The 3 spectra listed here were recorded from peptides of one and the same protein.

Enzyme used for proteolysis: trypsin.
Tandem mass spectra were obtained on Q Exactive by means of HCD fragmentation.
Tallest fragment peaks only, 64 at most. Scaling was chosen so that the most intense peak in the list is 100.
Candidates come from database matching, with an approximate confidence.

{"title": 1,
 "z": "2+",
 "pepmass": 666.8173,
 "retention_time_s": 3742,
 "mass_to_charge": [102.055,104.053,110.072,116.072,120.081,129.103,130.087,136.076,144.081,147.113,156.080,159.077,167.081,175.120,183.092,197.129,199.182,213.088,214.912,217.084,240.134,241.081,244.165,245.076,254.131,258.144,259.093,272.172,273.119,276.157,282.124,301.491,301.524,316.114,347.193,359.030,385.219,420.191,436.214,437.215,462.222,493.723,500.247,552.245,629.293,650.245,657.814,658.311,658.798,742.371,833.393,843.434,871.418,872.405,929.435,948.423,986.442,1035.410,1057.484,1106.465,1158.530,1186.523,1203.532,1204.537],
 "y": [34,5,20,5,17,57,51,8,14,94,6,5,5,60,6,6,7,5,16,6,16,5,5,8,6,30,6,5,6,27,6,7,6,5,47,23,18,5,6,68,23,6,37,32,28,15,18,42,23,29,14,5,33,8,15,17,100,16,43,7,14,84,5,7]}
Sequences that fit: {"RLDN[+0.9840]ELEDAEK": 0.99}
Annotation: 147.113 y1 +K, 276.157 y2 +E, 347.193 y3 +A, 462.222 y4 +D, 833.393 y7 +ELE, 948.423 y8 +N[+0.9840], 385.219 b3 +RLD, 500.247 b4 +N[+0.9840], 629.293 b5 +E, 742.371 b6 +L, 871.418 b7 +E, 436.214 b7++, 986.442 b8 +D, 493.723 b8++, 1057.484 b9 +A, 1186.523 b10 +E, 129.103 y1-H2O, 130.087 y1-NH3, 258.144 y2-H2O, 1158.530 y10-H2O, 657.814 p-H2O++, 658.311 p-NH3++, 217.084 int N[+0.9840]E-CO, 245.076 int N[+0.9840]E, 316.114 int EDA, 102.055 E immonium

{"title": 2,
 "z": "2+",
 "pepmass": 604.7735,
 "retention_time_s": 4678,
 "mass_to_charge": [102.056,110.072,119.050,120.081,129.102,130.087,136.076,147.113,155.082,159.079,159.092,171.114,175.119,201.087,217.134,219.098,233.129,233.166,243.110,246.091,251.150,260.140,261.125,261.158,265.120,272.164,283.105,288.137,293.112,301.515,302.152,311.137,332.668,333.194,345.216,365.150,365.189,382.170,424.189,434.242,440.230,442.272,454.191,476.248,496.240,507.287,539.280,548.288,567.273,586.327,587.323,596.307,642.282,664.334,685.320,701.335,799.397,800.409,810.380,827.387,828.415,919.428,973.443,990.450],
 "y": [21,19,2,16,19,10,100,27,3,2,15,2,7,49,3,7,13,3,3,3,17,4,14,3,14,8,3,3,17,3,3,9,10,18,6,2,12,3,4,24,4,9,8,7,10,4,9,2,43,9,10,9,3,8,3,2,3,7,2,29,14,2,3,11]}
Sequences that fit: {"LHNMAPYYEA": 0.99}
Annotation: 219.098 y2 +EA, 642.282 y5 +PYY, 251.150 b2 +LH, 365.189 b3 +N, 496.240 b4 +M, 567.273 b5 +A, 664.334 b6 +P, 332.668 b6++, 827.387 b7 +Y, 990.450 b8 +Y, 201.087 y2-H2O, 539.280 a5, 799.397 a7, 233.129 int PY-CO, 246.091 int NM, 261.125 int PY, 265.120 int YE-CO, 293.112 int YE, 424.189 int PYY, 454.191 int HNMA, 102.056 E immonium, 110.072 H immonium, 136.076 Y immonium

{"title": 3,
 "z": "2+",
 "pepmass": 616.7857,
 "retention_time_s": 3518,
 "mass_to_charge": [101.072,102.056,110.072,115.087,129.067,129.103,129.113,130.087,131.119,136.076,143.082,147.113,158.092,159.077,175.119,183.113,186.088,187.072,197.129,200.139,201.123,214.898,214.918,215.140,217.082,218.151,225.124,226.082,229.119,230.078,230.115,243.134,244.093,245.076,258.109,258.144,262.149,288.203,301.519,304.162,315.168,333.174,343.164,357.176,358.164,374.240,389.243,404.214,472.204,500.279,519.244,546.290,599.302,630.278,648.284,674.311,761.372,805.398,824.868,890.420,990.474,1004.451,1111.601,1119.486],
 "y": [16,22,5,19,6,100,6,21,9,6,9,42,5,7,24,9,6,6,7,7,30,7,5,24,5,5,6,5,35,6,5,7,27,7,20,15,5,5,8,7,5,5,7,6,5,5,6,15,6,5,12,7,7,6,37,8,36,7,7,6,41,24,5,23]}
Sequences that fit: {"LDNELEDAE[+57.0215]K": 0.90}
Annotation: 147.113 y1 +K, 333.174 y2 +E[+57.0215], 404.214 y3 +A, 519.244 y4 +D, 648.284 y5 +E, 761.372 y6 +L, 890.420 y7 +E, 1004.451 y8 +N, 1119.486 y9 +D, 229.119 b2 +LD, 343.164 b3 +N, 472.204 b4 +E, 129.103 y1-H2O, 130.087 y1-NH3, 630.278 y5-H2O, 201.123 a2, 315.168 a3, 357.176 int NEL, 358.164 int LED, 102.056 E immonium

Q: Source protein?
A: 26S proteasome non-ATPase regulatory subunit 6 (PSMD6, A0A8V0Z6E1, Gallus gallus).

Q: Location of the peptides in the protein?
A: LHNMAPYYEA (47-56), RLDNELEDAEK (83-93), LDNELEDAEK (84-93).

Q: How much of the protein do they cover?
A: Together they cover 21 out of 389 residues (5%).